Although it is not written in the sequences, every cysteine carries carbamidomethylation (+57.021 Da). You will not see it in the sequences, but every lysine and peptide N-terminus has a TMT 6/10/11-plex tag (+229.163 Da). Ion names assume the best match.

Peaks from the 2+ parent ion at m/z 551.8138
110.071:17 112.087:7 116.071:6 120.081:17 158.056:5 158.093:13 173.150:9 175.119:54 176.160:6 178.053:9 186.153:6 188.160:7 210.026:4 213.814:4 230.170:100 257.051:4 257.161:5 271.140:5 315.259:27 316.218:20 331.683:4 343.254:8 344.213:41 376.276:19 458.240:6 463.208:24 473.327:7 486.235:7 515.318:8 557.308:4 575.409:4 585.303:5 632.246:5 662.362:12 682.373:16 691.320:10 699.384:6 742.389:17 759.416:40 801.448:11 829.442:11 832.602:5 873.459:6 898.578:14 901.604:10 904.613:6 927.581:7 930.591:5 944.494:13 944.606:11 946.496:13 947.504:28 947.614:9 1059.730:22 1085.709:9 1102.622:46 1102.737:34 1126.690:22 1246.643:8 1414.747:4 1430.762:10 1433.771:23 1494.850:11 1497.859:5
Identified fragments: 112.087 R-NH3 immonium | 120.081 F immonium | 158.093 y1-NH3 | 175.119 y1 | 230.170 tag ion | 257.161 y2-NH3 | 316.218 a1 | 331.683 y6²⁺ | 344.213 b1 | 486.235 internal PPSGF | 585.303 internal PPSGFV | 662.362 y6 | 682.373 b5 | 742.389 y7-NH3 | 759.416 y7 | 801.448 a6 | 829.442 b6 | 1102.622 parent
Suggested sequence: NPPSGFVR
Confidence: 0.95
Monoisotopic mass: 1101.6134 Da; Mass error: -0.3 ppm; Matched intensity: 47%; Cleavages seen: 5 of 7; From protein: Rho-associated protein kinase 1 (ROCK1, Q13464); Position in protein: 1319-1326; Taxon: Homo sapiens

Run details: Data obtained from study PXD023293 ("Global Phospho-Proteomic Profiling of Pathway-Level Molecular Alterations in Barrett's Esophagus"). Species of origin: Homo sapiens. Sample conditions: material: esophageal biopsy; multiplexed: Barrett's esophagus, paired adjacent normal and non-Barrett's control biopsies. The proteins were cleaved with trypsin. Spectrometer: Q Exactive HF-X. Multiply charged fragments may be listed at their singly charged m/z, since the data were charge-deconvoluted.